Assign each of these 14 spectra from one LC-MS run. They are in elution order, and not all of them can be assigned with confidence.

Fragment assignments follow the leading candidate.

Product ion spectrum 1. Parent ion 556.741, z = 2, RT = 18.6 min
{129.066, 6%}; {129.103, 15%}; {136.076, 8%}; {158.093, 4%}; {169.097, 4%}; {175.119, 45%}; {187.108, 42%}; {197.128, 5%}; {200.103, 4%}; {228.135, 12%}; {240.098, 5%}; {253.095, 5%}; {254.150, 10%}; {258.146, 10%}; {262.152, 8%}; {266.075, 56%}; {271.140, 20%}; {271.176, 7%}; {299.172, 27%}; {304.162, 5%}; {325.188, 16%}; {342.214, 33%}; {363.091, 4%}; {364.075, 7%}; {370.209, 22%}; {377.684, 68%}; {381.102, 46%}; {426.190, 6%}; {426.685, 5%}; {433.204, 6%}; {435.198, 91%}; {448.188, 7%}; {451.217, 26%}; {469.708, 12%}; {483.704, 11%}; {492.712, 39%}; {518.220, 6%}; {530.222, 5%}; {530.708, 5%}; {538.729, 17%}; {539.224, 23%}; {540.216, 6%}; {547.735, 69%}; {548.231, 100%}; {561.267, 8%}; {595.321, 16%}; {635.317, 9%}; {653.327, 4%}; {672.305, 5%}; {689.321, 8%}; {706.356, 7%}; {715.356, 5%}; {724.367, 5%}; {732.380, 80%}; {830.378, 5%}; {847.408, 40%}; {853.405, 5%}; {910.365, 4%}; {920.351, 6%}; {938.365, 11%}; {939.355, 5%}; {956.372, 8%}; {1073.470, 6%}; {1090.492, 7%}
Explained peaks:
y1 +R 175.12
y2 +S 262.15
y5 +GYI 595.32
y6 +H 732.38
y7 +D 847.41
y8²⁺ +D[Cation:Na] 492.71
b2 +QD[Cation:Na] 266.08
b3 +D 381.10
b8 938.37
y1-NH3 158.09
y6-NH3 715.36
y7-NH3 830.38
y8-H2O²⁺ 483.70
b3-H2O 363.09
b3-NH3 364.08
b8-H2O 920.35
a8 910.37
precursor-H2O²⁺ 547.74
precursor-NH3²⁺ 548.23
DH internal 253.10
Imm-Y 136.08
Assignment: QDDHGYISR with a sodium ion in place of a proton (+21.982 Da); the site is not settled
Estimated confidence: 0.90
Precursor neutral mass: 1111.467 Da

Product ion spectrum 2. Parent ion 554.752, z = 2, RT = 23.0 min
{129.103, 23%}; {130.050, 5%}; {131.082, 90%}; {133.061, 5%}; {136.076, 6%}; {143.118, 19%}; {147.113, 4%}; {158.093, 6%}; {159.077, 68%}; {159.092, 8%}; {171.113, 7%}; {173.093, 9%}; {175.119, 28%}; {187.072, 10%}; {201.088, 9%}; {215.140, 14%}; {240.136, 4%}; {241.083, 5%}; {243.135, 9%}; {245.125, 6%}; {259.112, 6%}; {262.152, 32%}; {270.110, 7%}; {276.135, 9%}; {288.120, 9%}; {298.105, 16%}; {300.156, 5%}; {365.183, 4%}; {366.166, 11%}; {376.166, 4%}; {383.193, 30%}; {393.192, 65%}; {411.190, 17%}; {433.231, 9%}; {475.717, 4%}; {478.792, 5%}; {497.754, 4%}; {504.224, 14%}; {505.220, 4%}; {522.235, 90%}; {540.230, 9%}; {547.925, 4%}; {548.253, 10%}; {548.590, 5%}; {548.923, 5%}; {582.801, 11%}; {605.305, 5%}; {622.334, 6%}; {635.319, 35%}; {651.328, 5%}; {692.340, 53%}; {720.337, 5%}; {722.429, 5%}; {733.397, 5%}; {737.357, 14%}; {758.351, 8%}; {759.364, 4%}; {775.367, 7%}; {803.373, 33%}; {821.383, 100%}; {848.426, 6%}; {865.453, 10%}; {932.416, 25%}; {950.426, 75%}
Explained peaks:
y1 +R 175.12
y2 +S 262.15
y3 +M 393.19
y4 +E 522.24
y5 +L 635.32
y6 +G 692.34
y7 +Q[Deamidated] 821.38
y8 +E 950.43
y8²⁺ 475.72
b2 +SA 159.08
b3 +E 288.12
y1-NH3 158.09
y2-NH3 245.13
y3-NH3 376.17
y4-H2O 504.22
y7-H2O 803.37
y8-H2O 932.42
b3-H2O 270.11
a2 131.08
GL-CO internal 143.12
GL internal 171.11
AE-CO internal 173.09
Q[Deamidated]G internal 187.07
AE internal 201.09
LE-CO internal 215.14
LE internal 243.14
Q[Deamidated]GL internal 300.16
Assignment: SAEQ[Deamidated]GLEMSR
Estimated confidence: 0.99
Precursor neutral mass: 1107.489 Da

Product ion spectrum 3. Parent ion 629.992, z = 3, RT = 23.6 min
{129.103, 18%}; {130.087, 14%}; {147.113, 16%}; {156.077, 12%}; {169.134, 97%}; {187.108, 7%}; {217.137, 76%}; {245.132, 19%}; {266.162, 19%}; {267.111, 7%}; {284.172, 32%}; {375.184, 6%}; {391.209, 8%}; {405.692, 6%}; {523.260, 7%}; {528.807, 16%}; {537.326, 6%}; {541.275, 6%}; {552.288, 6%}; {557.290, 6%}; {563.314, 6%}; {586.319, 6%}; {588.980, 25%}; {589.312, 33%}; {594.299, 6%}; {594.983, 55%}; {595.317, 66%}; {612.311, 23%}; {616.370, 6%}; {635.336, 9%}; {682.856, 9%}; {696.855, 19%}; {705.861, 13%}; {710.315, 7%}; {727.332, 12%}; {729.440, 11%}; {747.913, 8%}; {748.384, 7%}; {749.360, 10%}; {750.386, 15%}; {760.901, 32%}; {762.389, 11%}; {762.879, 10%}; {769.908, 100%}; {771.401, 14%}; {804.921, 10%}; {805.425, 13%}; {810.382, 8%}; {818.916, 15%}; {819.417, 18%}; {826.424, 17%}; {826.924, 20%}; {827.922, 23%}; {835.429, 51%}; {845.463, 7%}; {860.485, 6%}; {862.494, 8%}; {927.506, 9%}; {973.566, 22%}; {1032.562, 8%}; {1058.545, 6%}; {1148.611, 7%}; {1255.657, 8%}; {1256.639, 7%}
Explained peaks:
y1 +K 147.11
y2 +H 284.17
y4 +QE 541.28
y5 +A 612.31
y6 +D 727.33
b2 +LM 245.13
b5 +SFR 635.34
b8 +PIK 973.57
y1-H2O 129.10
y1-NH3 130.09
y2-H2O 266.16
y4-H2O 523.26
y5-H2O 594.30
y6-NH3 710.32
y11-NH3²⁺ 696.86
y12-H2O²⁺ 769.91
a2 217.14
SFR internal 391.21
Assignment: LMSFRPIKM[Carbamidomethyl]DAQEHK
Estimated confidence: 0.65
Could also be: LMSFRPIK[Carbamidomethyl]MDAQEHK, probability 0.05; something else, probability 0.30
The doubt is over which residue is modified.
Precursor neutral mass: 1886.954 Da

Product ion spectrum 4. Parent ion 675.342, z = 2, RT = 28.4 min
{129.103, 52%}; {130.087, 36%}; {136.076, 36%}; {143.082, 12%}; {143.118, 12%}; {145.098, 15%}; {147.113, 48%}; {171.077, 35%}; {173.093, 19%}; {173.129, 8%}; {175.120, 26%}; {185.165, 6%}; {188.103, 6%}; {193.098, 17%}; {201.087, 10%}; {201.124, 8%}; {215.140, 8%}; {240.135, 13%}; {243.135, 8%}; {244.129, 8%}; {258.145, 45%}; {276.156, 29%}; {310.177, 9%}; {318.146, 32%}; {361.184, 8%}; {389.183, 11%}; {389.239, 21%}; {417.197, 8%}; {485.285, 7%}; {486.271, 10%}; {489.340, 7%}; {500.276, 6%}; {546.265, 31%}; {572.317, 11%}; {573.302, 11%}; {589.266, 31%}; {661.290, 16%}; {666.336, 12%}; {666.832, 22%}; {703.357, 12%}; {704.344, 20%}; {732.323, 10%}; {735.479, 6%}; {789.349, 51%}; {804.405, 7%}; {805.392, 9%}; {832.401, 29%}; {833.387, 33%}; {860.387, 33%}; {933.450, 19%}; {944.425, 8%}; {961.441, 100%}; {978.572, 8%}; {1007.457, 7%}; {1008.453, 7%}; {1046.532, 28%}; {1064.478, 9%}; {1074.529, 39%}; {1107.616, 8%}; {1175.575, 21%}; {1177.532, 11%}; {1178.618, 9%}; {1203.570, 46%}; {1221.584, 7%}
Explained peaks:
y1 +K 147.11
y2 +E 276.16
y3 +L 389.24
b4 486.27
b5 +S 573.30
b6 +M 704.34
b7 +E 833.39
b7²⁺ 417.20
b8 +Q 961.44
b9 +L 1074.53
b10 +E 1203.57
y1-H2O 129.10
y1-NH3 130.09
y2-H2O 258.15
y4-NH3 500.28
y10-H2O 1175.58
b8-NH3 944.43
a7 805.39
a8 933.45
a9 1046.53
precursor-H2O²⁺ 666.34
precursor-NH3²⁺ 666.83
IS-CO internal 173.13
IS internal 201.12
Q[Deamidated]I-CO internal 215.14
Q[Deamidated]I internal 243.14
Assignment: RSQ[Deamidated]ISMEQLEK
Estimated confidence: 0.55
Could also be: RSQISMEQ[Deamidated]LEK, probability 0.35
The doubt is over which residue is modified.
Precursor neutral mass: 1348.669 Da

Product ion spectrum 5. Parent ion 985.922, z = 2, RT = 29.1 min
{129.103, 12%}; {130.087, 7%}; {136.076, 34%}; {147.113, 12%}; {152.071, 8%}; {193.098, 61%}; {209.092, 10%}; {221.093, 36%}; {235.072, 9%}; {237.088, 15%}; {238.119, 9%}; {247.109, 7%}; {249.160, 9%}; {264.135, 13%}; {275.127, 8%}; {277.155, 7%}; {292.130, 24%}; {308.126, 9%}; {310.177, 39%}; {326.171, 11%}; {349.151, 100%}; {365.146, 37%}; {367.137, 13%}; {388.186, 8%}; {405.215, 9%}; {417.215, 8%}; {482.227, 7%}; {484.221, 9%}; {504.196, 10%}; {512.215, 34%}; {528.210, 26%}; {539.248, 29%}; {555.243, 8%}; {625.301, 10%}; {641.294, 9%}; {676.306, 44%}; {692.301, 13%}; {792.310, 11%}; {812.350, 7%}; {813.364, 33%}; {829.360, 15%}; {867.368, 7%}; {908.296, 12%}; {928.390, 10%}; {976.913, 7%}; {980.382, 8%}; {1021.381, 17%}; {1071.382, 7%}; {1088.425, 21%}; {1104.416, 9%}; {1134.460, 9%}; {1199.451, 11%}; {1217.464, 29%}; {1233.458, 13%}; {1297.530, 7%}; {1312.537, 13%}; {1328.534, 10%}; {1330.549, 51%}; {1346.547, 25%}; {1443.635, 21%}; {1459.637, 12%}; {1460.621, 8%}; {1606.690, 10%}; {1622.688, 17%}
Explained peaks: none
Assignment: no reliable match
Precursor neutral mass: 1969.829 Da

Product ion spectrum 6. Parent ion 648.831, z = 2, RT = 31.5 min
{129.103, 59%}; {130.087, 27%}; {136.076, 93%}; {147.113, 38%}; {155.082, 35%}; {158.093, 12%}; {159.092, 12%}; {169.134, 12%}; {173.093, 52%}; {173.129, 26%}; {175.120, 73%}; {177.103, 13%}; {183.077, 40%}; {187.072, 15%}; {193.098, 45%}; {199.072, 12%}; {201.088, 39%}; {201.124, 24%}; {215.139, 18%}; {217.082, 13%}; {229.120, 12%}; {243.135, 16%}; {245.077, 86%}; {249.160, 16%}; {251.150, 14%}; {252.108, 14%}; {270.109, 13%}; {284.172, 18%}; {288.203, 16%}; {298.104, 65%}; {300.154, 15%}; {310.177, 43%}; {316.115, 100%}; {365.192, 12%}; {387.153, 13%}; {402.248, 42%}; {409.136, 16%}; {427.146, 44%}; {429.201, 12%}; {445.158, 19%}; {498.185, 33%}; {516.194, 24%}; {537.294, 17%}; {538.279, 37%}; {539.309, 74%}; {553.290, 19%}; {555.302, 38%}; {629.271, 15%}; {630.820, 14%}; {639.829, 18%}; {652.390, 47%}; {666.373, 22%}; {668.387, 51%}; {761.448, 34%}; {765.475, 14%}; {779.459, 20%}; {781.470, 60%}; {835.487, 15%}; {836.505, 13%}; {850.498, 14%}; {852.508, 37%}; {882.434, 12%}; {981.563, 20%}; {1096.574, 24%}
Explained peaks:
y1 +R 175.12
y2 +L 288.20
y3 +N 402.25
y4 +H[Oxidation] 555.30
y5 +L 668.39
y6 +L 781.47
y7 +A 852.51
y9 +DE 1096.57
b2 +EA 201.09
b3 +D 316.12
b4 +E 445.16
b5 +A 516.19
y1-NH3 158.09
y4-H2O 537.29
y4-NH3 538.28
y7-NH3 835.49
b2-H2O 183.08
b3-H2O 298.10
b4-H2O 427.15
b5-H2O 498.19
a2 173.09
precursor-H2O²⁺ 639.83
AD internal 187.07
DE-CO internal 217.08
DE internal 245.08
ADEA internal 387.15
DEAL internal 429.20
Assignment: EADEALLH[Oxidation]NLR
Estimated confidence: 0.75
Could also be: something else, probability 0.25
Precursor neutral mass: 1295.647 Da

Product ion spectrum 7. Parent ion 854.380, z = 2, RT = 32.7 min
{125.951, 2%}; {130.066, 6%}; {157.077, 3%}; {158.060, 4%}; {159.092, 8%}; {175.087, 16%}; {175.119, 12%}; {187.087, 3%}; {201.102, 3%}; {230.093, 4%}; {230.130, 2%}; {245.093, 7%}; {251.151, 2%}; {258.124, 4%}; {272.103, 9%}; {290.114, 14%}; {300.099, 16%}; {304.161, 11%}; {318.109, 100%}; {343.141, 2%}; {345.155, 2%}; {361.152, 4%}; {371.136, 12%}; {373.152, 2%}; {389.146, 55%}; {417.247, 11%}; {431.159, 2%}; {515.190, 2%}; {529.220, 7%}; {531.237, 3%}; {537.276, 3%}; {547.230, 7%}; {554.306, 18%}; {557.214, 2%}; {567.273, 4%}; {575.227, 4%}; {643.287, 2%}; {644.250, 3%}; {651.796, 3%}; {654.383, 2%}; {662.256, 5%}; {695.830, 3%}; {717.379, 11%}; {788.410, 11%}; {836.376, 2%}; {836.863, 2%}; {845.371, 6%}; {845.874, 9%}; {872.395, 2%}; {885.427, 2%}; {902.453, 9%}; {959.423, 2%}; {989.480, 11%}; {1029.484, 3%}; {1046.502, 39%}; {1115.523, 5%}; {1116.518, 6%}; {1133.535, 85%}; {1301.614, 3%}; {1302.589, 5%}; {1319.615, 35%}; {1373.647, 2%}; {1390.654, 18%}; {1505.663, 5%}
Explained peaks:
y1 +R 175.12
y2 +E 304.16
y3 +I 417.25
y4 +H 554.31
y6 +AY 788.41
y7 +N 902.45
y8 +S 989.48
y9 +G 1046.50
y10 +S 1133.54
y10²⁺ 567.27
y11 +W 1319.62
y12 +A 1390.65
y12²⁺ 695.83
b2 +W[Oxidation]D 318.11
b3 +A 389.15
b4 +W 575.23
b5 +S 662.26
y4-NH3 537.28
y7-NH3 885.43
y9-NH3 1029.48
y10-H2O 1115.52
y10-NH3 1116.52
y11-H2O 1301.61
y11-NH3 1302.59
y11-NH3²⁺ 651.80
b2-H2O 300.10
b3-H2O 371.14
b4-H2O 557.21
b5-H2O 644.25
a1 175.09
a2 290.11
a3 361.15
a4 547.23
precursor-H2O²⁺ 845.37
precursor-NH3²⁺ 845.87
AW-CO internal 230.13
HI internal 251.15
AW internal 258.12
AWS internal 345.16
DAW internal 373.15
Imm-W 159.09
Assignment: W[Oxidation]DAWSGSNAYHIER
Estimated confidence: 0.70
Could also be: something else, probability 0.30
Precursor neutral mass: 1706.745 Da

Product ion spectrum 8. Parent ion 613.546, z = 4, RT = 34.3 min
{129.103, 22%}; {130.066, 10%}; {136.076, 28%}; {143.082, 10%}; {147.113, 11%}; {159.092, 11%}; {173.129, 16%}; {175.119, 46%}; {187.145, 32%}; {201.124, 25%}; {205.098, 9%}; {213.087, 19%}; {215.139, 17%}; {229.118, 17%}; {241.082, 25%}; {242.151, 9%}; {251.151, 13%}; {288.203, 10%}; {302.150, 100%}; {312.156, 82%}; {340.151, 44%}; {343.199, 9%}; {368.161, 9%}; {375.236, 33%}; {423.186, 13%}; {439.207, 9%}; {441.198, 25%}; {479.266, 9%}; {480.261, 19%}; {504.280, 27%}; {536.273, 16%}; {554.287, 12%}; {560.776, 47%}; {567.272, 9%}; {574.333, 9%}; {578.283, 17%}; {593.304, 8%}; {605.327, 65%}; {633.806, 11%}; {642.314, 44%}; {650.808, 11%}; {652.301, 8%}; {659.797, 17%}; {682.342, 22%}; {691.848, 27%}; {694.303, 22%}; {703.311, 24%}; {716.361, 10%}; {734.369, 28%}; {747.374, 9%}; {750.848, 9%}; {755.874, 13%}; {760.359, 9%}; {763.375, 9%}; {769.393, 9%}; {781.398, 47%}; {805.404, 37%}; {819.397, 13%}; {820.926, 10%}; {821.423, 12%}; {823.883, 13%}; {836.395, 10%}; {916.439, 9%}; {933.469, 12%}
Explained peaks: none
Assignment: no peptide assigned
Precursor neutral mass: 2450.155 Da

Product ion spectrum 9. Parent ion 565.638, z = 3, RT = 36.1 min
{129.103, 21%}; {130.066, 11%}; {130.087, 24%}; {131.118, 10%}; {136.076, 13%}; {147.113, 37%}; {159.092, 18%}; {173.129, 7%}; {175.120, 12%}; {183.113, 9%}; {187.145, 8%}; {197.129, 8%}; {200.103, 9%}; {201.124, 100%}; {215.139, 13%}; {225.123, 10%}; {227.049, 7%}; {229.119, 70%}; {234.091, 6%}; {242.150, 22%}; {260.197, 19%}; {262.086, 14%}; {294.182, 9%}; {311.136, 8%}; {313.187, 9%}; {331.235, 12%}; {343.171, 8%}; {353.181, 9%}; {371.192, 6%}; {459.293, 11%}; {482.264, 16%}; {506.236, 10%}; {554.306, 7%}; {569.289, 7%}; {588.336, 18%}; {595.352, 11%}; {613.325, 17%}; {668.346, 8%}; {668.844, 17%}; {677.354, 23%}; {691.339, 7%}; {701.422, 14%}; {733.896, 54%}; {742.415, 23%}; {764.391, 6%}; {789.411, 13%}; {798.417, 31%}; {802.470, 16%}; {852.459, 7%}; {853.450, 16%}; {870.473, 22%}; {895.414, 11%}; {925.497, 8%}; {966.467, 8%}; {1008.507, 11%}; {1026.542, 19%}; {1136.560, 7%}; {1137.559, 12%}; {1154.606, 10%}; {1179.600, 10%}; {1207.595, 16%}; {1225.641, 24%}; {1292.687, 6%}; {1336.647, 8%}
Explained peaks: none
Assignment: not identified
Precursor neutral mass: 1693.892 Da

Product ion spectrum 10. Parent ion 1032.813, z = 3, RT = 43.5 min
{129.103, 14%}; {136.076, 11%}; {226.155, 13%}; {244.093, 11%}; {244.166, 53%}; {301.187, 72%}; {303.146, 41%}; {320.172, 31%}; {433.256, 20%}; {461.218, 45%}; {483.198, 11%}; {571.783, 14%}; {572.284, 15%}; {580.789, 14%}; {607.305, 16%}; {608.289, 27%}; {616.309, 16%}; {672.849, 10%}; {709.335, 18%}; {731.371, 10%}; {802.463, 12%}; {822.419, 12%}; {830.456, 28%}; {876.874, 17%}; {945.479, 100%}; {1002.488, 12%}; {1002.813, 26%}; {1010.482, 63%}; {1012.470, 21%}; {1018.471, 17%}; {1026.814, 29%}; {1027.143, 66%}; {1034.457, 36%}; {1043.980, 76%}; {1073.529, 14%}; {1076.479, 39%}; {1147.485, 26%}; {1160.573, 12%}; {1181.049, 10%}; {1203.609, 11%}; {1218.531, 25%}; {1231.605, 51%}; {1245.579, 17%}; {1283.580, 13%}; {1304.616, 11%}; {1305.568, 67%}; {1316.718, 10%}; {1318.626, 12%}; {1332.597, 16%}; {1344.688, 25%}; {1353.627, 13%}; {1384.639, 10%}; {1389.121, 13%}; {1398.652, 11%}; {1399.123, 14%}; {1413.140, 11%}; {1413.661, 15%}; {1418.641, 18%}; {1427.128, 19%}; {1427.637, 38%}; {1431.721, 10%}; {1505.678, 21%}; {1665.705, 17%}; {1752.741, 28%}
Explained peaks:
y2 +PK 244.17
y3 +G 301.19
y4 +C[Carbamidomethyl] 461.22
y5 +F 608.29
y6 +T 709.34
y7 +L 822.42
y9 +GM 1010.48
y10 +D[Cation:Na] 1147.49
y11 +A 1218.53
y12 +S 1305.57
y13 +L 1418.64
y14 +S 1505.68
y15 +C[Carbamidomethyl] 1665.71
y16 +S 1752.74
y16²⁺ 876.87
y20²⁺ 1076.48
y25²⁺ 1332.60
y26²⁺ +L 1389.12
b2 +YR 320.17
b3 +L 433.26
b7 830.46
b8 +D 945.48
b9 +Q 1073.53
b10 +S 1160.57
b10²⁺ 580.79
b11 +A 1231.61
b11²⁺ 616.31
b12 +L 1344.69
b12²⁺ 672.85
b13 +S 1431.72
b19²⁺ 1043.98
b26²⁺ 1427.13
y1-H2O 129.10
y2-H2O 226.16
b2-NH3 303.15
b10-H2O²⁺ 571.78
b11-H2O²⁺ 607.31
a7 802.46
a11 1203.61
precursor-H2O³⁺ 1026.81
precursor-NH3³⁺ 1027.14
DQ internal 244.09
Imm-Y 136.08
b10-H2O²⁺ isotope 572.28
b26²⁺ isotope 1427.64
Assignment: YRLPSNVDQSALSC[Carbamidomethyl]SLSADGMLTFC[Carbamidomethyl]GPK with a sodium ion in place of a proton (+21.982 Da); the site is not settled
Estimated confidence: 0.90
Precursor neutral mass: 3095.417 Da

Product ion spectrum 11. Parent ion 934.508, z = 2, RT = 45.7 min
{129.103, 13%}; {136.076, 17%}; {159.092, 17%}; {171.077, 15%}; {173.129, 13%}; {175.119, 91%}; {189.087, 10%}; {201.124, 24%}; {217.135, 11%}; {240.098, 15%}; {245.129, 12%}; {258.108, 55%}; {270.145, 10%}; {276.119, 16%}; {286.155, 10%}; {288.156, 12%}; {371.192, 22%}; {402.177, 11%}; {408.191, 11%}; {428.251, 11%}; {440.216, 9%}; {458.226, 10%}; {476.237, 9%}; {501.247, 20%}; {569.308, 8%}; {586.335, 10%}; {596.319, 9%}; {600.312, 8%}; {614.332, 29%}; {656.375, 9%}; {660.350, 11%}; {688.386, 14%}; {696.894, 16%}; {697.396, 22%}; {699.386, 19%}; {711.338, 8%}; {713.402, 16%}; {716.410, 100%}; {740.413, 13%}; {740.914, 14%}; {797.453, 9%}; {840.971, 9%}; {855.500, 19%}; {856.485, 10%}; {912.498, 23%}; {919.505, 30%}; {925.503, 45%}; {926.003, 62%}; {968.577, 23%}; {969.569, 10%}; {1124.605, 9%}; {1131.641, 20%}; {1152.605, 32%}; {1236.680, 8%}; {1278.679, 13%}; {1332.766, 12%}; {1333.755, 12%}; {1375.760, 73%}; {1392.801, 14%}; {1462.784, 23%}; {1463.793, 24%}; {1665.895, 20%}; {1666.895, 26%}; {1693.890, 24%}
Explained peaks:
y1 +R 175.12
y6 716.41
y11²⁺ 696.89
y12²⁺ +S 740.41
b2 +ST 189.09
b3 +S 276.12
b5 +LS 476.24
b10 1152.61
b15 1693.89
y6-NH3 699.39
y8-NH3 968.58
y9-NH3 1131.64
y11-NH3 1375.76
y11-NH3²⁺ 688.39
y12-NH3 1462.78
b2-H2O 171.08
b3-H2O 258.11
b4-H2O 371.19
b5-H2O 458.23
a10 1124.61
a15 1665.90
precursor-H2O²⁺ 925.50
precursor-NH3²⁺ 926.00
SL-CO internal 173.13
SL internal 201.12
PF-CO internal 217.14
PF internal 245.13
SLS-H2O internal 270.15
SLS internal 288.16
PFY internal 408.19
Imm-Y 136.08
y11²⁺ isotope 697.40
y12²⁺ isotope 740.91
y12-NH3 isotope 1463.79
a15 isotope 1666.90
Assignment: STSLSPFYLRPPSFLR
Estimated confidence: 0.90
Precursor neutral mass: 1867.001 Da

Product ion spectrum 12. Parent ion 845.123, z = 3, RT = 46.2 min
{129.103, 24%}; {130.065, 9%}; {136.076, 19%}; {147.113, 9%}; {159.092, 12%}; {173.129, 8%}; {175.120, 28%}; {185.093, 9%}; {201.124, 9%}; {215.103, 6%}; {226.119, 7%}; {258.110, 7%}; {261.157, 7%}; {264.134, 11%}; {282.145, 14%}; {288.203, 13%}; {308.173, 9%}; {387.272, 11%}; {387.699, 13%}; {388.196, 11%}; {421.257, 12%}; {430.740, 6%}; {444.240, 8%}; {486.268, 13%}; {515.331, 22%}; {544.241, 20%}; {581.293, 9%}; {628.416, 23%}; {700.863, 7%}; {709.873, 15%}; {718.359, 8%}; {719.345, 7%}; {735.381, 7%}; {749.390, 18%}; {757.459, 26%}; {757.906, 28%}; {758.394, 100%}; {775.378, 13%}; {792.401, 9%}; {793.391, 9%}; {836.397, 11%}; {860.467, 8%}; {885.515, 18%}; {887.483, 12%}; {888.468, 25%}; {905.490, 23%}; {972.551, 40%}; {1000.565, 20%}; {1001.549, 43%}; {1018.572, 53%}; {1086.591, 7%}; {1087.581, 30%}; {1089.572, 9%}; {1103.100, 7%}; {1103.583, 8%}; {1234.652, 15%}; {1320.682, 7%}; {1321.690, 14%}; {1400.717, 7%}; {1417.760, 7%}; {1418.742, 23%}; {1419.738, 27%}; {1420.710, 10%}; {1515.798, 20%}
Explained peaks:
y1 +R 175.12
y2 +L 288.20
y3 +V 387.27
y4 +Q 515.33
y5 +I 628.42
y6 +E 757.46
y7 +Q 885.52
y8 +S 972.55
y9 +N[Deamidated] 1087.58
y10 +F 1234.65
y11 +S 1321.69
y12 +P 1418.74
y12²⁺ 709.87
y13 +P 1515.80
y13²⁺ 758.39
b2 +QQ[Deamidated] 258.11
b6 735.38
b7 +G 792.40
b8 +L 905.49
b9 +L 1018.57
y12-H2O 1400.72
y12-H2O²⁺ 700.86
y13-H2O²⁺ 749.39
b5-NH3 581.29
b6-NH3 718.36
b7-NH3 775.38
b7-H2O²⁺ 387.70
b7-NH3²⁺ 388.20
b8-H2O 887.48
b8-NH3 888.47
b8-H2O²⁺ 444.24
b9-H2O 1000.57
b9-NH3 1001.55
PS internal 185.09
PPS-H2O internal 264.13
PPS internal 282.15
IHG internal 308.17
IHGL internal 421.26
PPSFN[Deamidated] internal 544.24
y12 isotope 1419.74
Assignment: QQ[Deamidated]LNIHGLLPPSFN[Deamidated]SQEIQVLR
Estimated confidence: 0.90
Could also be: QQLN[Deamidated]IHGLLPPSFN[Deamidated]SQEIQVLR, probability 0.05
The doubt is over which residue is modified.
Precursor neutral mass: 2532.347 Da

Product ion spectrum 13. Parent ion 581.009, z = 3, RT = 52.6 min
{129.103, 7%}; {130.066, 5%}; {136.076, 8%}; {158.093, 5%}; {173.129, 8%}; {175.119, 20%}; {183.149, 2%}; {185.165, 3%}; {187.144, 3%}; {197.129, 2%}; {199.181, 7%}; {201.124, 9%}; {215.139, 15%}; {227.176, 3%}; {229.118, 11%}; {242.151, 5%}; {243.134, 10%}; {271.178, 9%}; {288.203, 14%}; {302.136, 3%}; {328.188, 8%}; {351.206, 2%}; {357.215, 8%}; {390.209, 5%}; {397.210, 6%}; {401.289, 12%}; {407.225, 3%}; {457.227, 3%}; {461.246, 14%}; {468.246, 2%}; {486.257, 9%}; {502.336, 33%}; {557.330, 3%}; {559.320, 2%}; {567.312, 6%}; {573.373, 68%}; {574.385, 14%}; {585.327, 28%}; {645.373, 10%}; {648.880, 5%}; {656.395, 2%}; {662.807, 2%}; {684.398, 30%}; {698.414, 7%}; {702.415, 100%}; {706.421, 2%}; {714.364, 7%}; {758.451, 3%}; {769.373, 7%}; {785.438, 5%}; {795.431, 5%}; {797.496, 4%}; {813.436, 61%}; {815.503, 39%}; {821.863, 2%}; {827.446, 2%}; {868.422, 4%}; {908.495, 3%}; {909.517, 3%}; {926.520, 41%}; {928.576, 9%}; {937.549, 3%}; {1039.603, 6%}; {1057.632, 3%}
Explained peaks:
y1 +R 175.12
y2 +I 288.20
y3 +I 401.29
y4 +T 502.34
y5 +A 573.37
y6 +Q[Deamidated] 702.42
y7 +I 815.50
y8 +I 928.58
y9 +E 1057.63
b3 +KEV 357.22
b4 +E 486.26
b5 +V 585.33
b6 +V 684.40
b7 +E 813.44
b7²⁺ 407.23
b8 +I 926.52
b9 +I 1039.60
y1-NH3 158.09
y2-NH3 271.18
y7-H2O 797.50
b4-H2O 468.25
b5-H2O 567.31
b7-H2O 795.43
a5 557.33
a6 656.40
a7 785.44
TI-CO internal 187.14
TI-H2O internal 197.13
II-CO internal 199.18
EV-CO internal 201.12
TI internal 215.14
II internal 227.18
EV internal 229.12
EI internal 243.13
Q[Deamidated]AT internal 302.14
VEV internal 328.19
EVEV internal 457.23
Assignment: KEVEVVEIIQ[Deamidated]ATIIR
Estimated confidence: 0.99
Precursor neutral mass: 1740.005 Da

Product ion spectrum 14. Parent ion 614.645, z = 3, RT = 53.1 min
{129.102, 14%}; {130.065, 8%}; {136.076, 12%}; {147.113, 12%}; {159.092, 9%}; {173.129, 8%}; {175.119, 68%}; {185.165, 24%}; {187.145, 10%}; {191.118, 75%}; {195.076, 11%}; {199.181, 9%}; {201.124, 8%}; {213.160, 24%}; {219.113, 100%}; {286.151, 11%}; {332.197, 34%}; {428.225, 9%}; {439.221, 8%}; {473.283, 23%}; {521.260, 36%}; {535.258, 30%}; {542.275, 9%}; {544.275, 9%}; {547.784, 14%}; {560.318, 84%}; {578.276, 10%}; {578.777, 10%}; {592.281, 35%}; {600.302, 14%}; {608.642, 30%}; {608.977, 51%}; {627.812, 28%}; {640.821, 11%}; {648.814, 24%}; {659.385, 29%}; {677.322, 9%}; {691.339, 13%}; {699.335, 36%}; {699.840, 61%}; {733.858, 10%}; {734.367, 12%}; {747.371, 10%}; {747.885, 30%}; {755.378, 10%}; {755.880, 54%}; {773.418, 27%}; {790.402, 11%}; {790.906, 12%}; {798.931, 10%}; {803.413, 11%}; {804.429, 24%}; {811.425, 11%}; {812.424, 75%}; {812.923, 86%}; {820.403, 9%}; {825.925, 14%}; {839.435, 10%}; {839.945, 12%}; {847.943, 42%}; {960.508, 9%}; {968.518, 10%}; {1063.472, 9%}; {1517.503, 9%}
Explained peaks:
y1 +R 175.12
y4 +GLQ 473.28
y5 +S 560.32
y6 +V 659.39
y7 +N 773.42
y11²⁺ 648.81
y12²⁺ +T 699.34
y13²⁺ +I 755.88
y14²⁺ +L 812.42
y15²⁺ +A 847.94
b2 +FA 219.11
b3 +L 332.20
y2-NH3 286.15
y13-NH3²⁺ 747.37
y14-H2O²⁺ 803.41
a2 191.12
precursor-H2O³⁺ 608.64
precursor-NH3³⁺ 608.98
Imm-W 159.09
y12²⁺ isotope 699.84
y14²⁺ isotope 812.92
Assignment: FALITWIGENVSGLQR with a calcium ion in place of two protons (+37.947 Da) (unlocalised)
Estimated confidence: 0.90
Precursor neutral mass: 1840.913 Da

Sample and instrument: Taxon: Homo sapiens. Sample conditions: material: lens fiber cells; extract: urea-insoluble fraction. Digestion of the proteins employed trypsin. Acquisition details: instrument Q Exactive, fragmentation HCD.